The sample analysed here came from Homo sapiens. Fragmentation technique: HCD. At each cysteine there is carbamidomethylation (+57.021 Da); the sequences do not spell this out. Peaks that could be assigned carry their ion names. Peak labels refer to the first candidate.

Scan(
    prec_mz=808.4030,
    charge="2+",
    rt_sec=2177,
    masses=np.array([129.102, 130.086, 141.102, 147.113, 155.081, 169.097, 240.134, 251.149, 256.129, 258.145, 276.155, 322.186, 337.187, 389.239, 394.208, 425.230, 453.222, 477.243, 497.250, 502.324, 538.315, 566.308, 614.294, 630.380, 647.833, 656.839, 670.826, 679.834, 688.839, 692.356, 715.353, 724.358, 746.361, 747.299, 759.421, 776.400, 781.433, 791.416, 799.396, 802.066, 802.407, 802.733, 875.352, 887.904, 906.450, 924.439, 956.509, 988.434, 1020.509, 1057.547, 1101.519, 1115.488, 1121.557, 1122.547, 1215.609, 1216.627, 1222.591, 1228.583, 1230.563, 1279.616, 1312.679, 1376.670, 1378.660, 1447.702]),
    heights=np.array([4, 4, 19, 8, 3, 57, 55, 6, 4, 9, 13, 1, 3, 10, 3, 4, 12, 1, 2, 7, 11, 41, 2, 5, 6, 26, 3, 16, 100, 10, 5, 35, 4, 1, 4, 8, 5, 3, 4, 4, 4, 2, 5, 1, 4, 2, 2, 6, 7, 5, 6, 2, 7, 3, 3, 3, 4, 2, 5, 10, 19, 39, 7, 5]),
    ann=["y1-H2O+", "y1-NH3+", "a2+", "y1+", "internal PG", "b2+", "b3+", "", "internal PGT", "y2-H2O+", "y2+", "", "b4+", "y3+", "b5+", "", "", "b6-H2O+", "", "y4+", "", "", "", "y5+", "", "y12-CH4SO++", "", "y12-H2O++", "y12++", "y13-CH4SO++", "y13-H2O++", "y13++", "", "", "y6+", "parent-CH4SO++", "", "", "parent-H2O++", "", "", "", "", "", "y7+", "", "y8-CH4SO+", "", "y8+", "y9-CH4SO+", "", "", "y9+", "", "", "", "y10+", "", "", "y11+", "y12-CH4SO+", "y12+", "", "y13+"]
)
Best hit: PAAPGTTNM(ox)EQLLEK (confidence 0.99)
Mods: oxidation on M9; Theoretical neutral mass: 1614.7923 Da; Precursor mass error: -0.5 ppm; Bond coverage: 13 of 14; From protein: Protein AF-17 (MLLT6, P55198); Taxon: Homo sapiens; Precursor neutral mass: 1614.791 Da